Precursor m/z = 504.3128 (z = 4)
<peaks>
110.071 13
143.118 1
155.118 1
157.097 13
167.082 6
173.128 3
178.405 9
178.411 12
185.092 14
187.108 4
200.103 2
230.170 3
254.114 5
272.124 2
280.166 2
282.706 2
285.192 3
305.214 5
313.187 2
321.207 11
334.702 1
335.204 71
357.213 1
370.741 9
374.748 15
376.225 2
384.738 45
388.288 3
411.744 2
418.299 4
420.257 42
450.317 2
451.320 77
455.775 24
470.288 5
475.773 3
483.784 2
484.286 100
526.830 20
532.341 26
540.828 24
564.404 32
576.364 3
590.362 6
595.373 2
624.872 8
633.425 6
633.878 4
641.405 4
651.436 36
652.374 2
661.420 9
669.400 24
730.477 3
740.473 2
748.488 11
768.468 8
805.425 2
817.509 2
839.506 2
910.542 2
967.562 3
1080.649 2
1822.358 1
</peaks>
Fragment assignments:
| m/z | ion |
|---|---|
| 110.071 | Imm-H |
| 157.097 | internal SP-CO |
| 167.082 | internal SP-H2O |
| 185.092 | internal SP |
| 187.108 | internal VS |
| 200.103 | internal AAG |
| 254.114 | internal SPS-H2O |
| 272.124 | internal SPS |
| 282.706 | y2^2+ |
| 305.214 | whole tag |
| 313.187 | internal AAGL |
| 335.204 | b3^2+ |
| 357.213 | internal GLVS |
| 374.748 | y4^2+ |
| 376.225 | b4-NH3^2+ |
| 384.738 | b4^2+ |
| 411.744 | b5-NH3^2+ |
| 418.299 | b1 |
| 420.257 | b5^2+ |
| 451.320 | y1 |
| 455.775 | b6^2+ |
| 475.773 | b7-NH3^2+ |
| 484.286 | b7^2+ |
| 532.341 | b2 |
| 540.828 | b8^2+ |
| 564.404 | y2 |
| 590.362 | b9^2+ |
| 624.872 | b10-H2O^2+ |
| 633.425 | y3-H2O |
| 633.878 | b10^2+ |
| 641.405 | a3 |
| 651.436 | y3 |
| 652.374 | b3-NH3 |
| 669.400 | b3 |
| 730.477 | y4-H2O |
| 740.473 | a4 |
| 748.488 | y4 |
| 768.468 | b4 |
| 817.509 | y5-H2O |
| 839.506 | b5 |
| 910.542 | b6 |
| 967.562 | b7 |
| 1080.649 | b8 |
Candidate: [+304.2071]-LNHVAAGLVSPSLK[+304.2071] - 0.99
Molecular formula: C79[13C]14H158N20[15N]4O24
Calculated mass: 2013.2232 Da
Mass error: -0.5 ppm
Intensity explained: 86%
Backbone bonds with an ion: 13 of 13
Protein: Serine/arginine-rich splicing factor 11 (SRSF11, Q05519)
Position in protein: 198-211

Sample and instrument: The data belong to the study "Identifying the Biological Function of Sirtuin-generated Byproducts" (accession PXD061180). Sample: Homo sapiens. Conditions of this sample: strain: HCT116; material: cell lysate; extract: soluble fraction after 48-58 °C heat gradient; multiplexed treatments: water control, O-acetyl-ADP-ribose, ADP-ribose, nicotinamide, NAD, AMP (1 mM each). The proteins were cleaved with trypsin. MS2 spectra: HCD, acquired on Orbitrap Fusion Lumos.